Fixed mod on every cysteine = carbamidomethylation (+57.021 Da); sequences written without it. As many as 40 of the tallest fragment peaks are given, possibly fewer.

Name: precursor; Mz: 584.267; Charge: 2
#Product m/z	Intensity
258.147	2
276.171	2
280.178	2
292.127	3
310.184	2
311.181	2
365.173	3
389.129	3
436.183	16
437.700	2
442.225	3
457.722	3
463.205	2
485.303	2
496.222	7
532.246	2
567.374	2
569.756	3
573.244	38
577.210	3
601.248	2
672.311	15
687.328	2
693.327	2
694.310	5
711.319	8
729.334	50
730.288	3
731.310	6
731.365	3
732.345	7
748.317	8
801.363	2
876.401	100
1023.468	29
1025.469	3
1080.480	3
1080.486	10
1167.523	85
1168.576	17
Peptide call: SGFFGVHCEK (prob. 99%)
Molecular formula: C52H74N14O15S
Bonds covered: 7 of 9
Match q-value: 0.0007
Measured neutral mass: 1166.519 Da
Order not shown by the fragments: C8-K10
Peaks accounted for: y2-H2O+ = 258.147; b3+ = 292.127; y6++ = 365.173; y3+ = 436.183; b5+ = 496.222; y4+ = 573.244; y5+ = 672.311; y6-H2O+ = 711.319; y6+ = 729.334; b7+ = 732.345; y7+ = 876.401; y8+ = 1023.468; y9+ = 1080.486; prec+ = 1167.523

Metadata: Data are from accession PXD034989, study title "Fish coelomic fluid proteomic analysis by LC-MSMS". Sample conditions: organism: Oncorhynchus mykiss. Digest: trypsin. Instrument = timsTOF Pro.